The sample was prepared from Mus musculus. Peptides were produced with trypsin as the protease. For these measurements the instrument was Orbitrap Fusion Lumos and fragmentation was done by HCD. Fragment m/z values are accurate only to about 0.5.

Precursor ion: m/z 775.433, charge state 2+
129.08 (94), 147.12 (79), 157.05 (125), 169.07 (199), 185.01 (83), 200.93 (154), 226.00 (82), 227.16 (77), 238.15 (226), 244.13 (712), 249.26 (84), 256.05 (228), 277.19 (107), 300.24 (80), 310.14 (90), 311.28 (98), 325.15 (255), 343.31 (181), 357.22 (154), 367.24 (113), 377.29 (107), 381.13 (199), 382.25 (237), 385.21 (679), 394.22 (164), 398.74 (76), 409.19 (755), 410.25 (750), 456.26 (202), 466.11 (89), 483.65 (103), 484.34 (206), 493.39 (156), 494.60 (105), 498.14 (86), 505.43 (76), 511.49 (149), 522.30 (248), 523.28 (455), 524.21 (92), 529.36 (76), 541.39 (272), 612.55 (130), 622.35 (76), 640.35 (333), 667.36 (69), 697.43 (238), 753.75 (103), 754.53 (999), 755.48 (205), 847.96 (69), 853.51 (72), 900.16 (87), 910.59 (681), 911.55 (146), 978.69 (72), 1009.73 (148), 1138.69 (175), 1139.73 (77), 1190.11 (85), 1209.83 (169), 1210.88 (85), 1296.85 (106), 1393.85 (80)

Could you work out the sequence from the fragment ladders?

Given a precursor m/z of 775.433 and a charge of 2+, the neutral mass equals 1548.851 Da.

y series, read from the C-terminus, beginning at water plus a proton (19.018):
y1 147.12: +128.10 = K/Q
y2 244.13: +97.01 = P
y3 343.31: +99.18 = V
y ion 529.36: +186.05 = possibly W, or A + D, or E + G, or S + V
y ion 754.53: +225.17 = possibly K/Q + P
y ion 853.51: +98.98 = V
y ion 910.59: +57.08 = G
y ion 1009.73: +99.14 = V
y ion 1138.69: +128.96 = E
y ion 1209.83: +71.14 = A
y ion 1296.85: +87.02 = S
y ion 1393.85: +97.00 = P
Last y ion to MH+: 156.01 = possibly R, or G + V

The b series is read from the N-terminus and starts from a proton (1.007):
b ion 157.05: +156.04 = possibly R, or G + V
b ion 541.39: +384.34 = an unassigned stretch
b ion 640.35: +98.96 = V
b ion 697.43: +57.08 = G

Putting the steps together: [156.04]PSAEVGV[225.17][186.05]VP(K/Q). This is not a full sequence.

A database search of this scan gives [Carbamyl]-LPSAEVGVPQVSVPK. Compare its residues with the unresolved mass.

156.04 = [Carbamyl]-L (calculated 156.090)
225.17 = PQ (calculated 225.111)
186.05 = VS (calculated 186.100)
The peptide's calculated mass is 1548.851 Da.

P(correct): 85%
Assignments: a1 or y1-H2O 129.08, y1 147.12, b1 157.05, y2 244.13, y3 343.31, b4-H2O 394.22, y10²⁺ 505.43, b5-H2O 523.28, b5-H2O M+1 524.21, y5 529.36, b5 541.39, b6-H2O 622.35, b6 640.35, b7 697.43, y7 754.53, y7 M+1 755.48, y8 853.51, y9 910.59, y9 M+1 911.55, y10 1009.73, y11 1138.69, y11 M+1 1139.73, y12 1209.83, y12 M+1 1210.88, y13 1296.85, y14 1393.85